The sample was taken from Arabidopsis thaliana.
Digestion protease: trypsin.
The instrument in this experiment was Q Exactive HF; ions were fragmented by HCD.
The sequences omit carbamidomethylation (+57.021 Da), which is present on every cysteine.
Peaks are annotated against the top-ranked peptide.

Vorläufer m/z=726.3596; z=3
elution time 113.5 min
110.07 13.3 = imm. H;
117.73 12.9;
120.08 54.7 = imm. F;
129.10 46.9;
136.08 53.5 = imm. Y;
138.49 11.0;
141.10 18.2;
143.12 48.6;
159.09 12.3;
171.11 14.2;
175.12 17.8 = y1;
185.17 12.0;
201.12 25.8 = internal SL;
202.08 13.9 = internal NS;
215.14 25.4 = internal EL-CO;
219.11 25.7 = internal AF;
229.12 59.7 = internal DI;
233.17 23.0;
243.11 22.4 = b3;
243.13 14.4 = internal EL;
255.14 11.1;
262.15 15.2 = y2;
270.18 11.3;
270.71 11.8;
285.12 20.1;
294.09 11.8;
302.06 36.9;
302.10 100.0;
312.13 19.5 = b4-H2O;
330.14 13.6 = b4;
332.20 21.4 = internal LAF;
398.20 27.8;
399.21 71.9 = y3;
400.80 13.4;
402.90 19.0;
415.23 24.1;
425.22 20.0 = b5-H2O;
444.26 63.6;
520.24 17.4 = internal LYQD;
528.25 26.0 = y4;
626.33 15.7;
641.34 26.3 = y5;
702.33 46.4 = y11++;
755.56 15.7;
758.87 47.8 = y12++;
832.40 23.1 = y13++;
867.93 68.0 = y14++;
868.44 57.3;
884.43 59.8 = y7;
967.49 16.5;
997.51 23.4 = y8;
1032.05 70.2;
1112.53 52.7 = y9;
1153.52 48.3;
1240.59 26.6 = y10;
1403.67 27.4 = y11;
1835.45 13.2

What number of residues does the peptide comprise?
19 amino acid residues.

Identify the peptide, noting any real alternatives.
AGNSLAFLYQDINELEHSR
Confidence in the match: very strong, 99%